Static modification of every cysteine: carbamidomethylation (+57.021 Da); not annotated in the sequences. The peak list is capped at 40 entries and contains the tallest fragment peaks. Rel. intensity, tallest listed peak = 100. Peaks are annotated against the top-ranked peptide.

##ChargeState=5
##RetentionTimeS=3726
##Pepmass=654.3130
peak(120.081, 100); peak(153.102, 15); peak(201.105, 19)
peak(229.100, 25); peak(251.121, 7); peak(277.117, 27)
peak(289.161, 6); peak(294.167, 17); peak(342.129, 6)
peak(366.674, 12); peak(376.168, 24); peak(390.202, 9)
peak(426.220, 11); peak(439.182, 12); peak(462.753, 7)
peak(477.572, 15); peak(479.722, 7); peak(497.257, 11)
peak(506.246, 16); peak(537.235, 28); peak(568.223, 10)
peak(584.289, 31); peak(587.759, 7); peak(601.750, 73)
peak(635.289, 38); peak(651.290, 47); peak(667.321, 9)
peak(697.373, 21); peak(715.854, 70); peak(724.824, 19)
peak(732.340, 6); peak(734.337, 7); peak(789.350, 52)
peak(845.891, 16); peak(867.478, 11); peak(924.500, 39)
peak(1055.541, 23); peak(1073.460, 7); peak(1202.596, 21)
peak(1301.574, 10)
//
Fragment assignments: 120.081: immonium F | 715.854: y(13)++ | 789.350: b(13)++ | 651.290: b(11)++ | 924.500: y(9) | 635.289: b(5) | 584.289: y(5) | 537.235: b(9)++ | 277.117: FE internal | 229.100: PM internal | 376.168: FPM internal | 1055.541: y(10) | 697.373: y(6) | 201.105: PM-CO internal | 724.824: b(12)++ | 294.167: b(2) | 506.246: b(4) | 845.891: b(14)++ | 477.572: y(13)+++ | 439.182: PDEP internal | 366.674: b(6)++ | 497.257: y(4) | 867.478: y(8) | 426.220: y(3) | 568.223: PPEDE internal | 1301.574: b(11) | 390.202: FEL internal | 462.753: y(9)++ | 1073.460: b(9) | 479.722: b(8)++ | 289.161: y(2) | 342.129: PDE internal | 732.340: b(6)
Best candidate: RHPDEPPEDEVFELFPMFMGGLLSAHNR
Reliability: secure
Monoisotopic mass: 3266.5277 Da; Error: +0.3 ppm; Share of listed intensity explained: 84%; Bonds covered: 19 of 27; Taxon: Homo sapiens; Stretches of unproven order: R1-H2, P3-D4, P7-E8, E10-V11, P16-F18, G21-L22, N27-R28

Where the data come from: The sample was taken from Homo sapiens. enzyme=trypsin. Precursor fragmentation: HCD.